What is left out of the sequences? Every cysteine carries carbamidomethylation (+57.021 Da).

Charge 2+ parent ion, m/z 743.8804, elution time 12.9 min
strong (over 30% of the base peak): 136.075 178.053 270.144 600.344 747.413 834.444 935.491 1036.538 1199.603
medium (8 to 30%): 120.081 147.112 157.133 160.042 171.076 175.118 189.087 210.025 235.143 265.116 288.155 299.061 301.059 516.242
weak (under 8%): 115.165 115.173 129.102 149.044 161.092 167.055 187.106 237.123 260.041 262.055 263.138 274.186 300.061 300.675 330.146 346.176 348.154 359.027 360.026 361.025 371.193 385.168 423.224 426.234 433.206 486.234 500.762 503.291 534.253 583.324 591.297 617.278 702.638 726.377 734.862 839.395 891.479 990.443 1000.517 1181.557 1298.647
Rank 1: TSVYTTSFPTQVR, high
Modified residues: none; Elemental formula: C66H103N17O22; Intensity explained: 74%; Cleavages seen: 10 of 12; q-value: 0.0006; Precursor neutral mass: 1485.746 Da; Order not fixed by the main ion series: T1-S2, T10-Q11
Fragment ions:
y1	175.118
y2	274.186
y4	503.291
y5	600.344
y6	747.413
y7	834.444
y8	935.491
y9	1036.538
y10	1199.603
b2	189.087
b3	288.155
y5-NH3	583.324
y10-H2O^2+	591.297
b2-H2O	171.076
b3-H2O	270.144
b4-H2O	433.206
b5-H2O	534.253
a2	161.092
int(SV)	187.106
int(VY-CO)	235.143
int(YT-CO)	237.123
int(VY)	263.138
int(YT)	265.116
int(FPT)	346.176
int(PTQV)	426.234
imm. F	120.081
imm. Y	136.075

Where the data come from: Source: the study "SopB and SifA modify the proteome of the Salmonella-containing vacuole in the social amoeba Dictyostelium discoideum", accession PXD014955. Organisms in this study: Dictyostelium discoideum and Salmonella enterica subsp. enterica serovar Typhimurium str. 14028S. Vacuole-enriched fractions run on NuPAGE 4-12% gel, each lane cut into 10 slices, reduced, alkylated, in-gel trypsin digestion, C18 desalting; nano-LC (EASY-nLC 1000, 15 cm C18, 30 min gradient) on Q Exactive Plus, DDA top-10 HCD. The sample: fraction: gel slice 1. Protein cleavage by trypsin. Fragmentation by HCD.